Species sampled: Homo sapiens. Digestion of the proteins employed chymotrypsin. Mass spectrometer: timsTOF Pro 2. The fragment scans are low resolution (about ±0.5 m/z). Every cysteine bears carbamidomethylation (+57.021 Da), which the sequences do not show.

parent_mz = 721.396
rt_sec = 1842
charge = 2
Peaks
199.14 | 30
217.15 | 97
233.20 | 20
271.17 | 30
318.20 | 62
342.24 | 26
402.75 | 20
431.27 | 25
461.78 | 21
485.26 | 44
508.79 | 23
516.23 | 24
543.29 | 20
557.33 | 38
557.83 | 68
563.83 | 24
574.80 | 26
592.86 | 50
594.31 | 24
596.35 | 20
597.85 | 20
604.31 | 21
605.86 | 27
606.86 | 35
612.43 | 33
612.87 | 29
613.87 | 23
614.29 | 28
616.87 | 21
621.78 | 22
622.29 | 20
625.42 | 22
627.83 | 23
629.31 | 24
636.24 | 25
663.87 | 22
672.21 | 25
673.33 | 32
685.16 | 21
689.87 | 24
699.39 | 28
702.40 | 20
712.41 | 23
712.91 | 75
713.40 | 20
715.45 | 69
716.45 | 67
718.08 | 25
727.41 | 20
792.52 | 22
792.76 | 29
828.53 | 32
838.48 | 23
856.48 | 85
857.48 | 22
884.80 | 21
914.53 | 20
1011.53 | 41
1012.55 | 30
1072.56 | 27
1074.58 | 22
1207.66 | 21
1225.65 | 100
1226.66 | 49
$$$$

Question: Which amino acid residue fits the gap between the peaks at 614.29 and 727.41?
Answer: The distance between the peaks is 113.12, which fits the residue mass of leucine or isoleucine (L/I), 113.08.

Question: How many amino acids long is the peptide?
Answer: The peptide has 15 residues.

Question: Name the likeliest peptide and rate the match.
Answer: AGAAVDELGKVLTPT
Certainty: 99%
Close rivals: none

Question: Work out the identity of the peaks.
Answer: 217.15 y2 | 318.20 y3 | 431.27 y4 | 715.45 y7 | 828.53 y8 | 1072.56 y10 | 621.78 y12^2 | 271.17 b4 | 485.26 b6 | 614.29 b7 | 727.41 b8 | 1011.53 b11 | 1225.65 b13 | 199.14 y2-H2O | 596.35 b7-H2O | 1207.66 b13-H2O | 342.24 a5 | 699.39 a8 | 712.41 prec-H2O^2 | 1012.55 b11 M+1 | 1226.66 b13 M+1